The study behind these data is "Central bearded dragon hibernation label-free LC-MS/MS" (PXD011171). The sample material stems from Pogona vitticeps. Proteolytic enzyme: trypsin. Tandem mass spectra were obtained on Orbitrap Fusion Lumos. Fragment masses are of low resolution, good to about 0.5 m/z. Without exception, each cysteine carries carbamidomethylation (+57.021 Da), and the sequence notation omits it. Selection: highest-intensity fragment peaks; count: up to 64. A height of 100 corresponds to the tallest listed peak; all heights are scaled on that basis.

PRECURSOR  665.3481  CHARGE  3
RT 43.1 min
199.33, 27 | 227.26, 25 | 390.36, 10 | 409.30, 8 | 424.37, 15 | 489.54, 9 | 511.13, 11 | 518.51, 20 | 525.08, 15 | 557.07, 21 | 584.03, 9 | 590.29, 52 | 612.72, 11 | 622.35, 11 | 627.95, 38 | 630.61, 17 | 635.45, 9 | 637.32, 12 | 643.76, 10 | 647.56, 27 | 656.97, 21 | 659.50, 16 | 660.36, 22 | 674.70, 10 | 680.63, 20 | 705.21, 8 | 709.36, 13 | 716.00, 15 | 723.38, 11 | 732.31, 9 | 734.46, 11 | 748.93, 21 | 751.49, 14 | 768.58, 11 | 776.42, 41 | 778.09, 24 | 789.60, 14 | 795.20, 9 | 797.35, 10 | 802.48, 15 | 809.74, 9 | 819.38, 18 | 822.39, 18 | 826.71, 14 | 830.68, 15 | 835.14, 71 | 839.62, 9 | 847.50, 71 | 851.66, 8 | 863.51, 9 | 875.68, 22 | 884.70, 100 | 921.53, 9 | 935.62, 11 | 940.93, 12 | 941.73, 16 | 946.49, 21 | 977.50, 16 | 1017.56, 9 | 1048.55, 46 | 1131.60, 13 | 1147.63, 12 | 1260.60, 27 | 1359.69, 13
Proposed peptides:
* LLVDGHVENAVAEEKSQR, probability 0.99
Error: -0.2 ppm; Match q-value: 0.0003; Protein match: Alpha-taxilin (TXLNA, A0A6J0U640); Observed mass: 1993.022 Da
Peak annotations: 390.36: y3; 518.51: y4; 647.56: y5; 776.42: y6; 847.50: y7; 946.49: y8; 1017.56: y9; 1131.60: y10; 1260.60: y11; 1359.69: y12; 680.63: y12^2; 748.93: y13^2; 835.14: y15^2; 884.70: y16^2; 590.29: y16^3; 940.93: y17^2; 627.95: y17^3; 227.26: b2; 635.45: b6; 734.46: b7; 863.51: b8; 977.50: b9; 489.54: b9^2; 1048.55: b10; 525.08: b10^2; 1147.63: b11; 674.70: b13^2; 199.33: a2; 659.50: p-H2O^3